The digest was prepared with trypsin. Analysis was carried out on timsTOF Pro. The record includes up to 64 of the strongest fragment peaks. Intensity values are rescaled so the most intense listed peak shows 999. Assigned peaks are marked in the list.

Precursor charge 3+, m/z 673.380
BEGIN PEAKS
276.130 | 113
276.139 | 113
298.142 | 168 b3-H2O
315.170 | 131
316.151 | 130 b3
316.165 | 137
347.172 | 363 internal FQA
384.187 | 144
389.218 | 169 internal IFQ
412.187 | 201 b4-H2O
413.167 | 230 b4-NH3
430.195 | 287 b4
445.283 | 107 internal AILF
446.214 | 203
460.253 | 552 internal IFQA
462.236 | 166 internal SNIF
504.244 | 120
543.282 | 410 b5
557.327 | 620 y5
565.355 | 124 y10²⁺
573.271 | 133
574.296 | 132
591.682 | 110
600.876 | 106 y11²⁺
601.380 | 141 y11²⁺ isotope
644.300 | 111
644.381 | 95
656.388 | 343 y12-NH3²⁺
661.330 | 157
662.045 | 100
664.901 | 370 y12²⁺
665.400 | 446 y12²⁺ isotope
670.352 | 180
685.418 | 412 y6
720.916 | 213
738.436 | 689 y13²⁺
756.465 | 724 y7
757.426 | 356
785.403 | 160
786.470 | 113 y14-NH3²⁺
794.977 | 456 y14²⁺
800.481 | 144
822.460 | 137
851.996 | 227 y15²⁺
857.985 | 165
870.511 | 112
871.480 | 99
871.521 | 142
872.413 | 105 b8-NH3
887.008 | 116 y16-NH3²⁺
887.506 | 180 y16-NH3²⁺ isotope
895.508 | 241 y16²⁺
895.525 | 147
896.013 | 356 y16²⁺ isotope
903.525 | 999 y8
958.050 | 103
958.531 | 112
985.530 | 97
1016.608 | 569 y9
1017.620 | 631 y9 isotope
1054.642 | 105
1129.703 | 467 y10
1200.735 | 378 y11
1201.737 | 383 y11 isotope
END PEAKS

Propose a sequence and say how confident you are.
DLSNIFQAILFAKPEAIK (firm)